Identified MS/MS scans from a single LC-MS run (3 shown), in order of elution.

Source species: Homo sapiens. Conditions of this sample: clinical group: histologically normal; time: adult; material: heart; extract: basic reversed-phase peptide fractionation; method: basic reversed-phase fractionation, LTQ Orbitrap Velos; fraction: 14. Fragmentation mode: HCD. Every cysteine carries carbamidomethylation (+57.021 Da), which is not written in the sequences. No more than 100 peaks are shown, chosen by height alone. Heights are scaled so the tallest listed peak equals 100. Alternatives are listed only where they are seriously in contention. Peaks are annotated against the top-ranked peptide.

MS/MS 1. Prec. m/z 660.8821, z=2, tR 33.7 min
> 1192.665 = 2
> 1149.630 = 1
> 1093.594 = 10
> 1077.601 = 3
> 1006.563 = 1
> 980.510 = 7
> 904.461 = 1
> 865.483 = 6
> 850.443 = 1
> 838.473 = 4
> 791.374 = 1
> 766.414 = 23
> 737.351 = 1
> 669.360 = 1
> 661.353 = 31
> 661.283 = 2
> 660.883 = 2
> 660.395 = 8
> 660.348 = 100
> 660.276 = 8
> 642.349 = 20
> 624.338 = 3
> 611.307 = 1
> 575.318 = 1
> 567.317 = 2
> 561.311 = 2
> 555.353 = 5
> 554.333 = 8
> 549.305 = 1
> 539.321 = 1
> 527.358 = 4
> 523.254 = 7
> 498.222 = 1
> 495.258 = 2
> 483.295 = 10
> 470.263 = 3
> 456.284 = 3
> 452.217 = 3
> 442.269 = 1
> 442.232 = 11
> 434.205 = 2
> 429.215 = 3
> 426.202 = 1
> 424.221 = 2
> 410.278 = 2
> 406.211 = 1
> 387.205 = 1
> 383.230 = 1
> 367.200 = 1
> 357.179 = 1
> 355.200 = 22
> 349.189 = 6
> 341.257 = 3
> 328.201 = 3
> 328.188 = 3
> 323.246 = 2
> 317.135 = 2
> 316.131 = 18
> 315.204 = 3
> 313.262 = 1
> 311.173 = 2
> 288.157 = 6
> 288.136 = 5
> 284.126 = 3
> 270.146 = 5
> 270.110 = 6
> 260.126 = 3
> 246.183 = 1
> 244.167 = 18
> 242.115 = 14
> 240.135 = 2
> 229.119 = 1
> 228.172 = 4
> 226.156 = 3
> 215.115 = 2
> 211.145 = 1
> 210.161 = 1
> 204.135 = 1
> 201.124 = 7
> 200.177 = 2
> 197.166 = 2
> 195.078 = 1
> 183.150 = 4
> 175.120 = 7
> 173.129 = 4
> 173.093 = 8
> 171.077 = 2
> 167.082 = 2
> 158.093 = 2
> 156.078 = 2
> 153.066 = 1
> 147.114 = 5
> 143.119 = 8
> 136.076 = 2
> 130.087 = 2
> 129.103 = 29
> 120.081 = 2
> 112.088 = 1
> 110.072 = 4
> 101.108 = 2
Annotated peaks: 147.114 = y1 +K | 244.167 = y2 +P | 315.204 = y3 +A | 483.295 = y5 +PA | 554.333 = y6 +A | 669.360 = y7 +D | 766.414 = y8 +P | 865.483 = y9 +V | 980.510 = y10 +D | 1093.594 = y11 +I | 1192.665 = y12 +V | 228.172 = b2 +KV | 341.257 = b3 +I | 456.284 = b4 +D | 555.353 = b5 +V | 838.473 = b8 +PDA | 1006.563 = b10 +PA | 1077.601 = b11 +A | 129.103 = y1-H2O | 130.087 = y1-NH3 | 226.156 = y2-H2O | 210.161 = b2-H2O | 211.145 = b2-NH3 | 323.246 = b3-H2O | 101.108 = a1 | 200.177 = a2 | 313.262 = a3 | 527.358 = a5 | 660.883 = p++ | 240.135 = internal-APA | 284.126 = internal-PDA | 311.173 = internal-APAA | 328.188 = internal-VID | 452.217 = internal-PDAPA | 523.254 = internal-PDAPAA
Putative IDs:
1) KVIDVPDAPAAPK - confident

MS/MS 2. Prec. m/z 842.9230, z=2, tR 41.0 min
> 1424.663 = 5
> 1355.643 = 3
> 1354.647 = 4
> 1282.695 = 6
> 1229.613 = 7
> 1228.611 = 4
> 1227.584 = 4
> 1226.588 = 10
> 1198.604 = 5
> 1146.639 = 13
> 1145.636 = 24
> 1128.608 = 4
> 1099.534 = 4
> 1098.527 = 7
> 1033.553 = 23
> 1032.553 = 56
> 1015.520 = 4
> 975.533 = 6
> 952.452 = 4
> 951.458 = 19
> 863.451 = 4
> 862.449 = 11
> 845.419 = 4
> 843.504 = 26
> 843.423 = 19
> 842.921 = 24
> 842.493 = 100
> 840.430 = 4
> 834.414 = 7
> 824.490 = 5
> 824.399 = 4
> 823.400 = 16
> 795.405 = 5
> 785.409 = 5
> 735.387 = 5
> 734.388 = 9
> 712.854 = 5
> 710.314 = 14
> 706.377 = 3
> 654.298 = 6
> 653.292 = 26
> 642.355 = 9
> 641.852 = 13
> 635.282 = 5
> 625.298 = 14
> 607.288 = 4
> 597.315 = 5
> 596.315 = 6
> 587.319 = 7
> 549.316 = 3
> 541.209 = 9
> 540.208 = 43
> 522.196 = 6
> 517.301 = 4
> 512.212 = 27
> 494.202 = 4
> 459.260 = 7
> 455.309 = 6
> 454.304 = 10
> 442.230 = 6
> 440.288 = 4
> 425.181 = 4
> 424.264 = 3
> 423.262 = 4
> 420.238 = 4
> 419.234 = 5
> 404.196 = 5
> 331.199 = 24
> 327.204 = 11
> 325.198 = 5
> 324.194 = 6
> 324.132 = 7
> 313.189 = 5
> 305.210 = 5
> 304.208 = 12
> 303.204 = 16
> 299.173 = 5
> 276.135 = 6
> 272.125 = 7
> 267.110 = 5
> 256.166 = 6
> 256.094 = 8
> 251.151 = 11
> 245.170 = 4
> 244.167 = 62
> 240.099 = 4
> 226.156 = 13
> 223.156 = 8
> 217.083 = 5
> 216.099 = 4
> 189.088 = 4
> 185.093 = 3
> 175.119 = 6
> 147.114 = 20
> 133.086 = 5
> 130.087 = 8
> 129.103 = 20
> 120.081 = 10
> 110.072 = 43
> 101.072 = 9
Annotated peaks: 147.114 = y1 +K | 244.167 = y2 +P | 331.199 = y3 +S | 459.260 = y4 +Q | 587.319 = y5 +Q | 734.388 = y6 +F | 862.449 = y7 +Q | 975.533 = y8 +L | 1032.553 = y9 +G | 1145.636 = y10 +L | 1282.695 = y11 +H | 641.852 = y11++ | 706.377 = y12++ +E | 785.409 = y14++ +TG | 217.083 = b2 +DT | 540.208 = b5 +GEH | 653.292 = b6 +L | 710.314 = b7 +G | 823.400 = b8 +L | 951.458 = b9 +Q | 1098.527 = b10 +F | 1226.588 = b11 +Q | 1354.647 = b12 +Q | 129.103 = y1-H2O | 130.087 = y1-NH3 | 226.156 = y2-H2O | 313.189 = y3-H2O | 442.230 = y4-NH3 | 845.419 = y7-NH3 | 1015.520 = y9-NH3 | 1128.608 = y10-NH3 | 256.094 = b3-H2O | 522.196 = b5-H2O | 635.282 = b6-H2O | 1424.663 = b13-NH3 | 189.088 = a2 | 512.212 = a5 | 625.298 = a6 | 795.405 = a8 | 834.414 = p-NH3++ | 842.921 = p++ | 185.093 = internal-SP | 216.099 = internal-QS | 223.156 = internal-HL-CO | 251.151 = internal-HL | 267.110 = internal-EH | 276.135 = internal-QF | 299.173 = internal-GLQ | 324.132 = internal-GEH | 404.196 = internal-QFQ | 425.181 = internal-TGEH | 101.072 = immonium Q | 110.072 = immonium H | 120.081 = immonium F | 245.170 = y2 isotope | 541.209 = b5 isotope | 642.355 = y11++ isotope | 654.298 = b6 isotope | 735.387 = y6 isotope | 824.399 = b8 isotope | 843.423 = p++ isotope | 863.451 = y7 isotope | 1033.553 = y9 isotope | 1099.534 = b10 isotope | 1146.639 = y10 isotope | 1227.584 = b11 isotope | 1355.643 = b12 isotope
Putative IDs:
1) DTGEHLGLQFQQSPK - confident

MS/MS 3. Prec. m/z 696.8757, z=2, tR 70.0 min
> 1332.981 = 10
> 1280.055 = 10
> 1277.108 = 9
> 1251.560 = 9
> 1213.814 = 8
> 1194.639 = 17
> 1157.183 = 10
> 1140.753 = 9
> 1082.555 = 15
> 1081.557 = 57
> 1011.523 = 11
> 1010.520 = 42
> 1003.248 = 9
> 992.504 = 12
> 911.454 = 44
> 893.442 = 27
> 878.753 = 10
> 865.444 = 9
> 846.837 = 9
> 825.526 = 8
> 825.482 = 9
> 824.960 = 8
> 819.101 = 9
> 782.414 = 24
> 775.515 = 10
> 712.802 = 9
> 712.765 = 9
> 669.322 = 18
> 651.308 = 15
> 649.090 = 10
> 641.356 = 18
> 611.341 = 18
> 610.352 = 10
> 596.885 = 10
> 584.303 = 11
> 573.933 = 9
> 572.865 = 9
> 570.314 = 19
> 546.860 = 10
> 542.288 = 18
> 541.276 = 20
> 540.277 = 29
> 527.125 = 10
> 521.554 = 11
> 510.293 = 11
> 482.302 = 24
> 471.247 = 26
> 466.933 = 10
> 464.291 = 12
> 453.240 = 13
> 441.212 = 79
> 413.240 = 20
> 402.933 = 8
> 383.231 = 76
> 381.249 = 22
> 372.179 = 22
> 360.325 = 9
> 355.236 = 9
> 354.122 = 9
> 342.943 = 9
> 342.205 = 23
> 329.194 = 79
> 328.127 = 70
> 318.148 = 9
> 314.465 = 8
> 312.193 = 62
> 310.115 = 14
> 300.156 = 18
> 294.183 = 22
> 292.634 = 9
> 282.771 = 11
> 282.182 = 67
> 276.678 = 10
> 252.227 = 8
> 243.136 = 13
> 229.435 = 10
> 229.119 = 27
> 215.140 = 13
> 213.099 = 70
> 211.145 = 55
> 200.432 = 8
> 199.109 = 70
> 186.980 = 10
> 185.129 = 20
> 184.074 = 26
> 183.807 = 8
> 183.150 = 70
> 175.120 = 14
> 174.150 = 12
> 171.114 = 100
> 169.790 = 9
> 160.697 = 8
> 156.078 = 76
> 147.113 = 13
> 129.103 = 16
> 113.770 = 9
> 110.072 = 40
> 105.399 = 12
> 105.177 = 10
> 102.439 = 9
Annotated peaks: 156.078 = y1 +H | 213.099 = y2 +G | 328.127 = y3 +D | 441.212 = y4 +L | 540.277 = y5 +V | 669.322 = y6 +E | 782.414 = y7 +L | 911.454 = y8 +E | 1010.520 = y9 +V | 1081.557 = y10 +A | 1194.639 = y11 +L | 199.109 = b2 +TP | 312.193 = b3 +L | 383.231 = b4 +A | 482.302 = b5 +V | 611.341 = b6 +E | 310.115 = y3-H2O | 651.308 = y6-H2O | 893.442 = y8-H2O | 992.504 = y9-H2O | 294.183 = b3-H2O | 464.291 = b5-H2O | 171.114 = a2 | 355.236 = a4 | 183.150 = internal-PL-CO | 185.129 = internal-LA | 211.145 = internal-PL | 215.140 = internal-EL-CO | 229.119 = internal-VE | 243.136 = internal-EL | 282.182 = internal-PLA | 300.156 = internal-AVE | 342.205 = internal-VEL | 372.179 = internal-ELE | 381.249 = internal-PLAV | 413.240 = internal-LAVE | 471.247 = internal-VELE | 510.293 = internal-PLAVE | 110.072 = immonium H | 541.276 = y5 isotope | 1011.523 = y9 isotope | 1082.555 = y10 isotope
Putative IDs:
1) TPLAVELEVLDGH - confident